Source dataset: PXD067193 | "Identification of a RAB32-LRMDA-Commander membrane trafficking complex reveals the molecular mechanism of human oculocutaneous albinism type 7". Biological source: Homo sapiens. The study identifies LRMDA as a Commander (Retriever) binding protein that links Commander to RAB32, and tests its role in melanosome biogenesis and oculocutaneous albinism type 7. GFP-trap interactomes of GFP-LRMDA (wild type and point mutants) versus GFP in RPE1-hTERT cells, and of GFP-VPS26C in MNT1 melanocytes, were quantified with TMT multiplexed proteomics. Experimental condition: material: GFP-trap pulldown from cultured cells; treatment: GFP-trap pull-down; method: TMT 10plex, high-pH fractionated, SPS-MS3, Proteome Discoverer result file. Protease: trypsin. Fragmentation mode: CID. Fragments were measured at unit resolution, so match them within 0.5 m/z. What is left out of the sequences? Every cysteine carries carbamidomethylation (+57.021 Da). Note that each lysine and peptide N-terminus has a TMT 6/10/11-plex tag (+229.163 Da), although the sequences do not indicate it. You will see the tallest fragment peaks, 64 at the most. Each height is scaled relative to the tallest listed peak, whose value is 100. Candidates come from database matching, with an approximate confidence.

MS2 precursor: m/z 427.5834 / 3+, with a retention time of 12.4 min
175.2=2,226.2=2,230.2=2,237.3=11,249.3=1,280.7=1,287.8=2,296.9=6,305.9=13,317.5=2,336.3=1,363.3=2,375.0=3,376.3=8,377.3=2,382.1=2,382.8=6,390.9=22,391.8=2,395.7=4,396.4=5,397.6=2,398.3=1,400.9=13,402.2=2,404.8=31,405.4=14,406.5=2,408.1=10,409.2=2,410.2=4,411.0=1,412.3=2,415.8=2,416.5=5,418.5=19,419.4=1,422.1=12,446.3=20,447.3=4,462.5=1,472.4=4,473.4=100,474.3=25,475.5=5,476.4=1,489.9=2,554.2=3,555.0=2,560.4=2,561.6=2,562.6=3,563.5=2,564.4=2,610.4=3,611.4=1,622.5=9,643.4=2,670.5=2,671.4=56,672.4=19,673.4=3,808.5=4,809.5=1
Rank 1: SEPQHPK
P(correct): 95%
Modified residues: only the fixed ones | Precursor error: -0.5 ppm | Intensity explained: 63% | Cleavages seen: 4 of 6 | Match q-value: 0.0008 | Protein: Pleckstrin homology domain-containing family A member 2 (PLEKHA2, Q9HB19) | Species: Homo sapiens | Observed mass: 1279.728 Da
Peak annotations: 237.3 -> y2²⁺, 305.9 -> y3²⁺, 376.3 -> y1, 377.3 -> y1 iso1, 404.8 -> b5²⁺, 418.5 -> y5²⁺, 446.3 -> b2, 447.3 -> b2 iso1, 473.4 -> y2, 474.3 -> y2 iso1, 610.4 -> y3, 611.4 -> y3 iso1, 671.4 -> b4, 672.4 -> b4 iso1, 808.5 -> b5, 809.5 -> b5 iso1